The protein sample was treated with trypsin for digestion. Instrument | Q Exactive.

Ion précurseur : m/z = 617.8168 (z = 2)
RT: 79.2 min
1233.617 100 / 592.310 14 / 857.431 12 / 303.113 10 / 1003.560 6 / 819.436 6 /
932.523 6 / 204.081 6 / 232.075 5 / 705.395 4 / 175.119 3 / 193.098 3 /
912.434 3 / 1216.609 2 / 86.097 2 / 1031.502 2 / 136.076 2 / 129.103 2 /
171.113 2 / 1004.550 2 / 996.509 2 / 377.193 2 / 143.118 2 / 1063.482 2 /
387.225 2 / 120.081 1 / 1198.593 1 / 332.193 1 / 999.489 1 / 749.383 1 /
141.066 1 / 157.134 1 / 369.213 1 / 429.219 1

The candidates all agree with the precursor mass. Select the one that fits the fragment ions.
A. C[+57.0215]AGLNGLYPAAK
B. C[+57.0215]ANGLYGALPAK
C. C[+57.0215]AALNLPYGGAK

Choice C (C[+57.0215]AALNLPYGGAK). Matched b and y ions stand at 2 for A, 2 for B and 8 for C.

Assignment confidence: secure
Matched peaks:
- imm. L/I, 86.097
- y1-18, 129.103
- imm. Y, 136.076
- a2, 204.081
- b2, 232.075
- b3, 303.113
- y4, 332.193
- y6, 592.310
- y7, 705.395
- y8, 819.436
- y9, 932.523
- y10, 1003.560